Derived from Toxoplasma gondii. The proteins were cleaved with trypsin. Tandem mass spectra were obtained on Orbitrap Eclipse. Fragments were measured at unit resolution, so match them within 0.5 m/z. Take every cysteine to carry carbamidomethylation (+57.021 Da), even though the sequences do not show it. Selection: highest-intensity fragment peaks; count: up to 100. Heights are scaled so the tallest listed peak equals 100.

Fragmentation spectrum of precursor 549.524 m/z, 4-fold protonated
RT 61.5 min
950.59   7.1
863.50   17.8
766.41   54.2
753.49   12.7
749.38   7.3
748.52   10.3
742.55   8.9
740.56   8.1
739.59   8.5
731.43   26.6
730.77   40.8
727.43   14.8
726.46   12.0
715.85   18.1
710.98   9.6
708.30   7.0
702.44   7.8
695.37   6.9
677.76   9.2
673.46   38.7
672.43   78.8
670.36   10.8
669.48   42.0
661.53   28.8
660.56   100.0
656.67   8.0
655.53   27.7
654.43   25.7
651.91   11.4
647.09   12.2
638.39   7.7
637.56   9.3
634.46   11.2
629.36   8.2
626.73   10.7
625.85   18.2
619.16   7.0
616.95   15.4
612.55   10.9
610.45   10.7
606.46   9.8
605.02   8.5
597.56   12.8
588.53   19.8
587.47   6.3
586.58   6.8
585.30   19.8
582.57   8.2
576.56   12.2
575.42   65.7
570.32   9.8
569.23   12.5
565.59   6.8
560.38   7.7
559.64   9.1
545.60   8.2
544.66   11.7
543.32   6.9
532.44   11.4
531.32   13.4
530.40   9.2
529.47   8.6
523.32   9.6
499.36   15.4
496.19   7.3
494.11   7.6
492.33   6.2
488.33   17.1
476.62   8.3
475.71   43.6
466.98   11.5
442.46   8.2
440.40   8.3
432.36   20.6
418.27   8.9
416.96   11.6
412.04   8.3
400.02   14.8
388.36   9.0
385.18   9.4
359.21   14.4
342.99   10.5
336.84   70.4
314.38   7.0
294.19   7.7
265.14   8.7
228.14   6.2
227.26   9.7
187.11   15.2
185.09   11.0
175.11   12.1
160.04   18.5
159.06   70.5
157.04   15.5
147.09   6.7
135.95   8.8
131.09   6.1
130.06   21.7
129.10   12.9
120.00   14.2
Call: RGADIVNHSWGGSWPSEALR, 0.99
Theoretical neutral mass: 2194.0668 Da | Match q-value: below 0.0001 | Taxon: Toxoplasma gondii | Measured neutral mass: 2194.067 Da | Order not fixed by the main ion series: R1-N7, A18-L19
Fragment assignments:
b13-H2O++: 660.56
y6+: 672.43
imm. W: 159.06
y6++: 336.84
y5+: 575.42
b9++: 475.71
b13++: 669.48
y6+ 13C: 673.46
y6-H2O+: 654.43
b8++: 432.36
b12++: 625.85
b8+: 863.50
y4+: 488.33
y3+: 359.21
a1+: 129.10
b11++: 597.56
y5+ 13C: 576.56
y1+: 175.11
b7+: 726.46
y10++: 530.40
b9+: 950.59
b7-H2O+: 708.30